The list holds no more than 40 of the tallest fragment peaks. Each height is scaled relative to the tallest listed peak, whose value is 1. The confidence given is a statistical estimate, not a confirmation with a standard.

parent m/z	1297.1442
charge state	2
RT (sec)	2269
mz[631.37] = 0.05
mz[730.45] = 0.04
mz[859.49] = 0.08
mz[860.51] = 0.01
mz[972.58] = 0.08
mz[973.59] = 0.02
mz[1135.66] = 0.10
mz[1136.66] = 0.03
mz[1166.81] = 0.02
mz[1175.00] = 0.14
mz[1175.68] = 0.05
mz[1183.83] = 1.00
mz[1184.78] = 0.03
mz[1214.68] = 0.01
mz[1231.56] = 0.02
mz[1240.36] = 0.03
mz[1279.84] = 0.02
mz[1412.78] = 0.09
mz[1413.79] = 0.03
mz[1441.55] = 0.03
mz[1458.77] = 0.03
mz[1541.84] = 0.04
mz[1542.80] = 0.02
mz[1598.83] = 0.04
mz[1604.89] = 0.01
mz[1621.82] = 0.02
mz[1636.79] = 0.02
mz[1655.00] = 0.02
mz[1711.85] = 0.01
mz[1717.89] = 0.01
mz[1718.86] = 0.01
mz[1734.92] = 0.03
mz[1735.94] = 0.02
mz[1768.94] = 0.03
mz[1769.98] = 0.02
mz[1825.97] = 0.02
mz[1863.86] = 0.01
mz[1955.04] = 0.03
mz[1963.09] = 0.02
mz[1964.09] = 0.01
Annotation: 1183.83 y19 2+; 1175.00 y19-H2O 2+ or y19-NH3 2+; 1135.66 y9; 1412.78 y11; 859.49 y7; 972.58 y8; 631.37 y5; 730.45 y6; 1598.83 y12; 1240.36 y20 2+; 1413.79 y11 13C; 1734.92 b14; 1955.04 y15; 1136.66 y9 13C; 1458.77 b12; 1735.94 b14 13C; 1963.09 b16; 1825.97 y14; 1621.82 b13; 973.59 y8 13C; 860.51 y7 13C; 1863.86 b15; 1718.86 b14-NH3 13C; 1964.09 b16 13C; 1717.89 b14-NH3
First choice: NIPTVNENLE[Carbamidomethyl]NYYLEVNQLEK (35%); alternatively NIPTVNE[Carbamidomethyl]NLENYYLEVNQLEK (35%)
Neutral mass: 2592.274 Da

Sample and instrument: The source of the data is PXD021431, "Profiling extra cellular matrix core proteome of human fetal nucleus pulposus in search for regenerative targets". The material is from Homo sapiens. Sample conditions: material: nucleus pulposus tissue; extract: total protein (RIPA and 2% SDS), SDS-PAGE pre-fractionated. Digestion was done with trypsin. The fragmentation method was CID, and the measurements were made on LTQ Orbitrap Velos. The fragment scans are low resolution (about ±0.5 m/z).